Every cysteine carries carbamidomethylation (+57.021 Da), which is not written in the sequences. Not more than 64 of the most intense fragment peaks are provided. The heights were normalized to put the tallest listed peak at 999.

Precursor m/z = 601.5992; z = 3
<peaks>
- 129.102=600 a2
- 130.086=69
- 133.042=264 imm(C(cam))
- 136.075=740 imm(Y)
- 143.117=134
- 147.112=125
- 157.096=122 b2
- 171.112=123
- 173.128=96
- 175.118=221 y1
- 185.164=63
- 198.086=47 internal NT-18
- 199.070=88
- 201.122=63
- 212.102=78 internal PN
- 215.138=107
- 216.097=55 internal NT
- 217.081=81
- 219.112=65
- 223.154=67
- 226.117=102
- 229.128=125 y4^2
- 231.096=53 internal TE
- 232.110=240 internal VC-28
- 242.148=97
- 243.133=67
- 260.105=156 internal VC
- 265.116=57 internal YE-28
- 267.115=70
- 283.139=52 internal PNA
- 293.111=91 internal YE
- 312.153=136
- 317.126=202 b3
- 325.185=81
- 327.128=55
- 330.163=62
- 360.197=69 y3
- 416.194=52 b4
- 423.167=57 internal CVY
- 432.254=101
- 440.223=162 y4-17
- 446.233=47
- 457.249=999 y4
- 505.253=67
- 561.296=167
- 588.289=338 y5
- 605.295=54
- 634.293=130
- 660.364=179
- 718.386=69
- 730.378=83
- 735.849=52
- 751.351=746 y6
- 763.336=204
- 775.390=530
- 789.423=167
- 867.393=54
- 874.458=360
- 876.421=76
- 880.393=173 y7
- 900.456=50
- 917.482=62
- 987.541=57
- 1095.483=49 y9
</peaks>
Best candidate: GVCVYENTEYMPNAR
Estimated confidence: 99%
PTMs: only the fixed ones
Calculated monoisotopic mass: 1801.7764 Da
Precursor mass error: -0.3 ppm
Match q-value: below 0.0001
Protein match: Uncharacterized protein (A0A671UBK6)
Residues: 577-591
Neutral mass: 1801.776 Da
Residues whose order the peaks leave open: G1-V2, Y5-E6, N7-T8, N13-A14
Further peaks fit a co-eluting peptide: ESIVDVEASVR, charge 2, m/z 602.32; its peaks: 217.081 -> b2; 330.163 -> b3; 432.254 -> y4; 561.296 -> y5; 660.364 -> y6; 775.390 -> y7; 874.458 -> y8; 987.541 -> y9

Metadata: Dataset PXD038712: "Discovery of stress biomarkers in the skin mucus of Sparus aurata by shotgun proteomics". Material from Sparus aurata was analysed. Sample details: material: skin mucus; treatment: hypoxia. Protease for the digest: trypsin. Tandem mass spectra were obtained on Q Exactive.